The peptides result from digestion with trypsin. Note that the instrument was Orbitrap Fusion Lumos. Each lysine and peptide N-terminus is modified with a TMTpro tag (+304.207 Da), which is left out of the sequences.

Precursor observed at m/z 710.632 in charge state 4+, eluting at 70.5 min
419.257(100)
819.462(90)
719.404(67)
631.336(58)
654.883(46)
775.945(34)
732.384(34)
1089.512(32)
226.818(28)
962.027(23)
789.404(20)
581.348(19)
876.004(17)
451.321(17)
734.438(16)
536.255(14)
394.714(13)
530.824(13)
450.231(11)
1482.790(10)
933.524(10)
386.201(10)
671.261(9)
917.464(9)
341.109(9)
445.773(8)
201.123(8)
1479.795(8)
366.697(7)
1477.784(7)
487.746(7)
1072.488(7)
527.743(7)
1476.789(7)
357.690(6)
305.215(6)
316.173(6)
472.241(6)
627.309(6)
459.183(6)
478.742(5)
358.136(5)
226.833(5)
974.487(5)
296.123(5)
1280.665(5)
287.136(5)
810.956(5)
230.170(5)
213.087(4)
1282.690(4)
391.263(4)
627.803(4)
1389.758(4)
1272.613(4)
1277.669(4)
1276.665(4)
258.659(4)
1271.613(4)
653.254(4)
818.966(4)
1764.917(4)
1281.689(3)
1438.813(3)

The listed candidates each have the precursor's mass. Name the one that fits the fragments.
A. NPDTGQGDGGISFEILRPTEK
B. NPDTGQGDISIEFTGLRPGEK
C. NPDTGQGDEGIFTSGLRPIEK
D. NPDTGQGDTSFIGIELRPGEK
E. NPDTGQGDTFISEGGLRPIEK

B; NPDTGQGDISIEFTGLRPGEK.

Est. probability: 99%
Annotated peaks: 201.12 (int. IS); 213.09 (int. PD); 287.14 (int. TGQ); 305.22 (whole tag); 358.14 (int. GQGD); 391.26 (a1); 419.26 (b1); 445.77 (y5^2+); 451.32 (y1); 530.82 (y7^2+); 581.35 (y8^2+); 631.34 (b3); 654.88 (y9^2+); 719.40 (y10^2+); 732.38 (b4); 734.44 (y4); 775.95 (y11^2+); 789.40 (b5); 810.96 (y12-NH3^2+); 819.46 (y12^2+); 876.00 (y13^2+); 917.46 (b6); 933.52 (y14^2+); 962.03 (y15^2+); 974.49 (b7); 1072.49 (b8-NH3); 1089.51 (b8); 1271.61 (b10-H2O); 1272.61 (b10-NH3)